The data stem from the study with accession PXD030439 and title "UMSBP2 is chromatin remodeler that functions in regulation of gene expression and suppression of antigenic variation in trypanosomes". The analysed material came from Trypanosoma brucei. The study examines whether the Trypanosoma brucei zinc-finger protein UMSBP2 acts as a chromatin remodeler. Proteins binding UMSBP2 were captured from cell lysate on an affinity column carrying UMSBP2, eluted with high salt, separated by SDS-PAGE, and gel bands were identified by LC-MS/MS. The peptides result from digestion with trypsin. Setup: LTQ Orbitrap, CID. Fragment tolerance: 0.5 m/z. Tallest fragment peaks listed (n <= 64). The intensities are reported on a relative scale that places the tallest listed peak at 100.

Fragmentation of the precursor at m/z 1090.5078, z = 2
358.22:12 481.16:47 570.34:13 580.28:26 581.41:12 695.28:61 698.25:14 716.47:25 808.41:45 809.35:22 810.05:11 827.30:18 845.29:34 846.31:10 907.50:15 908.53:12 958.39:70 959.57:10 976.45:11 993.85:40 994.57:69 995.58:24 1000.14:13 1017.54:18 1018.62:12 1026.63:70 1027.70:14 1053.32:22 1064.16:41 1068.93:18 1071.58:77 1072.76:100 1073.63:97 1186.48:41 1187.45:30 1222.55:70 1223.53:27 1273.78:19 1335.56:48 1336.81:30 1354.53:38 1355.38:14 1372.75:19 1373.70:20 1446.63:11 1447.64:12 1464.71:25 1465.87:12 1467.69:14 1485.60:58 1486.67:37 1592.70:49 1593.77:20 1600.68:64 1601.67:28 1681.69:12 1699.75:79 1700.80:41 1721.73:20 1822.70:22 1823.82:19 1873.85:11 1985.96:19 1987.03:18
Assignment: GHYTEGAELIDSVLDVC[Carbamidomethyl]C[Propionamide]K
Confidence: fairly confident
Not ruled out: none
Modified residues: carbamidomethylation on C17 and propionamide on C18 | Error: +3.9 ppm | Explained intensity: 73% | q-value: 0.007 | Source protein: Tubulin beta chain (TB927.1.2330, Q4GYY6) | Order not fixed by the main ion series: G1-H2, G6-A7, C17-C18
Fragment annotation: 481.16 [y3] | 580.28 [y4] | 695.28 [y5] | 808.41 [y6] | 907.50 [y7] | 994.57 [y8] | 1222.55 [y10] | 1335.56 [y11] | 1464.71 [y12] | 1592.70 [y14] | 1721.73 [y15] | 1822.70 [y16] | 1985.96 [y17] | 993.85 [y17^2+] | 358.22 [b3] | 845.29 [b8] | 958.39 [b9] | 1071.58 [b10] | 1186.48 [b11] | 1485.60 [b14] | 1600.68 [b15] | 1699.75 [b16] | 1017.54 [b18^2+] | 976.45 [y8-18] | 1446.63 [y12-18] | 1447.64 [y12-17] | 570.34 [b5-18] | 698.25 [b7-18] | 827.30 [b8-18] | 1354.53 [b13-18] | 1467.69 [b14-18] | 1681.69 [b16-18] | 581.41 [y4 M+1] | 809.35 [y6 M+1] | 846.31 [b8 M+1] | 959.57 [b9 M+1] | 995.58 [y8 M+1] | 1187.45 [b11 M+1] | 1223.53 [y10 M+1] | 1355.38 [b13-18 M+1] | 1465.87 [y12 M+1] | 1486.67 [b14 M+1] | 1593.77 [y14 M+1] | 1601.67 [b15 M+1] | 1700.80 [b16 M+1] | 1823.82 [y16 M+1] | 1987.03 [y17 M+1]